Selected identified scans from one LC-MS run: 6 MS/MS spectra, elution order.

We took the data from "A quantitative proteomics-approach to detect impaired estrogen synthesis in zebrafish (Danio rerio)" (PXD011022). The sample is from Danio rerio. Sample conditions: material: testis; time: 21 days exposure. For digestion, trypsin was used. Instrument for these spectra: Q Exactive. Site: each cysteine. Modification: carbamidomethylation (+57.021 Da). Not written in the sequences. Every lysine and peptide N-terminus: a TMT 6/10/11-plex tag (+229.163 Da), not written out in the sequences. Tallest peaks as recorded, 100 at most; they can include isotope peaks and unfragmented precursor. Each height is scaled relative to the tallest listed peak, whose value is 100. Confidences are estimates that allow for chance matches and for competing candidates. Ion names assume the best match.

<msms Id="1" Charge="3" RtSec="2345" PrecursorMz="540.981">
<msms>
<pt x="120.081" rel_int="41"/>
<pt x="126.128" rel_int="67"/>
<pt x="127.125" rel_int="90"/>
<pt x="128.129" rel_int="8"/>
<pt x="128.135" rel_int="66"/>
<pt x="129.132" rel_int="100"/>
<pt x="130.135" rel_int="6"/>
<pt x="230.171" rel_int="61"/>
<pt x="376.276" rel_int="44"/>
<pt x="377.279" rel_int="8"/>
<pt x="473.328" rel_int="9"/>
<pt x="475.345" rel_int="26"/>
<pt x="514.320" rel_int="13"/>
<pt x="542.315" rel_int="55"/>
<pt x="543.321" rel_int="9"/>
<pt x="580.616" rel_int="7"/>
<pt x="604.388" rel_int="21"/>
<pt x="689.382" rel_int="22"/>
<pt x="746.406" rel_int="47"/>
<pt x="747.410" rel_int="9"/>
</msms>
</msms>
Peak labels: 376.276 [y1]; 475.345 [y2]; 604.388 [y3]; 689.382 [b5]; 746.406 [b6]; 120.081 [F immonium]; 230.171 [cleaved tag]; 126.128 [tag reporter]; 127.125 [tag reporter]; 128.129 [tag reporter]; 128.135 [tag reporter]; 129.132 [tag reporter]; 130.135 [tag reporter]; 377.279 [y1 iso1]; 747.410 [b6 iso1]
Match: SGPAFGLSAEVK
Confidence: 90%
Share of listed intensity explained: 87%
Protein: Calponin (cnn1b, A0A0R4IGU0)
Residues: 7-18
Stretches of unproven order: S1-F5, L7-A9

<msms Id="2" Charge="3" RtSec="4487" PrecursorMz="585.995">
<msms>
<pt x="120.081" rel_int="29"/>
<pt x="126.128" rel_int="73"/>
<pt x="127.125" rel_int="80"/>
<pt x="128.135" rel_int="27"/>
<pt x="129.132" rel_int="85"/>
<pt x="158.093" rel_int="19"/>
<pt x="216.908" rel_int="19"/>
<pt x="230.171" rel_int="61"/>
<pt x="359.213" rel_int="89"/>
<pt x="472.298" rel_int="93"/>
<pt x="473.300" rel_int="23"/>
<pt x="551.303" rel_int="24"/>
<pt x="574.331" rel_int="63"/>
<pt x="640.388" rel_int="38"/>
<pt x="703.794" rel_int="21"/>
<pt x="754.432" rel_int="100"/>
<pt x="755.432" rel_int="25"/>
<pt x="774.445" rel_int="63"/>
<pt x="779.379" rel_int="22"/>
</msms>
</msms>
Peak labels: 574.331 [y5]; 774.445 [y7]; 359.213 [b1]; 472.298 [b2]; 640.388 [b4]; 754.432 [b5]; 158.093 [y1-NH3]; 230.171 [cleaved tag]; 126.128 [tag reporter]; 127.125 [tag reporter]; 128.135 [tag reporter]; 129.132 [tag reporter]; 473.300 [b2 iso1]; 755.432 [b5 iso1]
Match: ELPANVESLLAQSR
Confidence: 90%
Share of listed intensity explained: 88%
Protein: Major vault protein (mvp, Q6P3L0)
Residues: 435-448
Stretches of unproven order: P3-A4, V6-E7, S8-L9, L10-R14

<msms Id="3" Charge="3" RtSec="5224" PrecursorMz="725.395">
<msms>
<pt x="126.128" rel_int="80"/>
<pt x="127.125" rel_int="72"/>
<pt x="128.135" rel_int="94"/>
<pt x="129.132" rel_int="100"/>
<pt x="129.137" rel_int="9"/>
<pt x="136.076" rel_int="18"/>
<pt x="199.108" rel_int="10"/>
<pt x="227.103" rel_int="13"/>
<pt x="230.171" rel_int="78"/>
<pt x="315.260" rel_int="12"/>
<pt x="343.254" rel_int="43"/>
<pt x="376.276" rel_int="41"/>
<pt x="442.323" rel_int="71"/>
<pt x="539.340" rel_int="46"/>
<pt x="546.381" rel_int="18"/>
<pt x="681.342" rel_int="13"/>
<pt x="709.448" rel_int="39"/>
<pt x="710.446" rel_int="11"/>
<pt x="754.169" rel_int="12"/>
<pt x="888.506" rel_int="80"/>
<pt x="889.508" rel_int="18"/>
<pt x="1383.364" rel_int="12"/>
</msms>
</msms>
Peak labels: 376.276 [y1]; 539.340 [y2]; 709.448 [y4]; 343.254 [b1]; 442.323 [b2]; 888.506 [b6]; 315.260 [a1]; 199.108 [PE-CO internal]; 227.103 [PE internal]; 136.076 [Y immonium]; 230.171 [cleaved tag]; 126.128 [tag reporter]; 127.125 [tag reporter]; 128.135 [tag reporter]; 129.132 [tag reporter]; 129.137 [tag reporter]; 710.446 [y4 iso1]; 889.508 [b6 iso1]
Match: LVPFSDPESTYGLYK
Confidence: 90%
Share of listed intensity explained: 94%
Protein: 6-phosphogluconolactonase isoform X1 (pgls, A0AC58IMV8)
Residues: 88-102
Stretches of unproven order: P3-D6, P7-Y11, G12-L13

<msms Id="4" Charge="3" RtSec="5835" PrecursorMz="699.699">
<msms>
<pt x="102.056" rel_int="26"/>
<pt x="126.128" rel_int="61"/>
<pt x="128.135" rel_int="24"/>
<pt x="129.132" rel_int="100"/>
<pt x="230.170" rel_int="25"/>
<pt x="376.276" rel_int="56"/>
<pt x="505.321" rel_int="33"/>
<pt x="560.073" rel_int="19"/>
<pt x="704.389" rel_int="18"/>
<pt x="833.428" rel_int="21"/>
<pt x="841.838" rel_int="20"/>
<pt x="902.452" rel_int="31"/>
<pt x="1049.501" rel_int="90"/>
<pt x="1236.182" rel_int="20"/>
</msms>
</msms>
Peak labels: 376.276 [y1]; 505.321 [y2]; 704.389 [b4]; 833.428 [b5]; 1049.501 [b7]; 902.452 [b6-H2O]; 102.056 [E immonium]; 230.170 [cleaved tag]; 126.128 [tag reporter]; 128.135 [tag reporter]; 129.132 [tag reporter]
Match: MLTEESEVEAMLEK
Confidence: 90%
Share of listed intensity explained: 89%
Protein: Structural maintenance of chromosomes protein (smc1b, A0AB32THU2)
Residues: 989-1002
Stretches of unproven order: M1-E4, S6-E7, V8-L12

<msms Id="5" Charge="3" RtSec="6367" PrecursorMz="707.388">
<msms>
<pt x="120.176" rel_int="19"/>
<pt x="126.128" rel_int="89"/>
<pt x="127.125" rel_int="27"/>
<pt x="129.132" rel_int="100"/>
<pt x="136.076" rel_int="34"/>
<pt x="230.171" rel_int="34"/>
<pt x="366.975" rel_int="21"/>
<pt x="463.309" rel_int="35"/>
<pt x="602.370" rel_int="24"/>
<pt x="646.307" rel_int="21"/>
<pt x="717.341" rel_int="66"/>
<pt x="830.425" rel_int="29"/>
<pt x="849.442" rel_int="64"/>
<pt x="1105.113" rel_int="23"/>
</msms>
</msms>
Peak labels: 463.309 [y2]; 646.307 [b3]; 717.341 [b4]; 830.425 [b5]; 230.171 [cleaved tag]; 126.128 [tag reporter]; 127.125 [tag reporter]; 129.132 [tag reporter]
Match: DWDALNENIMLLSK
Confidence: 90%
Share of listed intensity explained: 68%
Protein: 26S proteasome non-ATPase regulatory subunit 12 (psmd12, Q8AW07)
Residues: 79-92
Stretches of unproven order: D1-D3, N6-L12, S13-K14

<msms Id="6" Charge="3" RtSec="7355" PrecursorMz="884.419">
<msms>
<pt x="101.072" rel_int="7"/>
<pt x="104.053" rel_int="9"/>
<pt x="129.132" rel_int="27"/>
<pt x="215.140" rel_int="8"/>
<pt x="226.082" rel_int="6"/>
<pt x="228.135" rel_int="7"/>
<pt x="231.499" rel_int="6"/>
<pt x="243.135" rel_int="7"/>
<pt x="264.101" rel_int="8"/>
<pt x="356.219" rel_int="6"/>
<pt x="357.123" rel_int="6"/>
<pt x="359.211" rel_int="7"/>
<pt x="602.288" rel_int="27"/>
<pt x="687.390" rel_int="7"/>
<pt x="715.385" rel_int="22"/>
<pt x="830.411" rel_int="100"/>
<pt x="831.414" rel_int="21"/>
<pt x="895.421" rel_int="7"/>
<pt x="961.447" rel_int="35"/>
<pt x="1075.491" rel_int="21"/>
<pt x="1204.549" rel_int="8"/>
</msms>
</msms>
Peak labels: 264.101 [y2]; 359.211 [b1]; 602.288 [b3]; 715.385 [b4]; 830.411 [b5]; 961.447 [b6]; 1075.491 [b7]; 687.390 [a4]; 215.140 [TL internal]; 228.135 [NL internal]; 243.135 [LE internal]; 356.219 [LLE internal]; 101.072 [Q immonium]; 104.053 [M immonium]; 129.132 [tag reporter]; 831.414 [b5 iso1]
Match: EENLDMNQMLEQTLLELNNM
Confidence: 90%
Share of listed intensity explained: 91%
Protein: Tropomyosin alpha-1 chain isoform X18 (tpm1, A0AB32TJD6)
Residues: 307-326
Stretches of unproven order: E2-N3, Q8-N18, N19-M20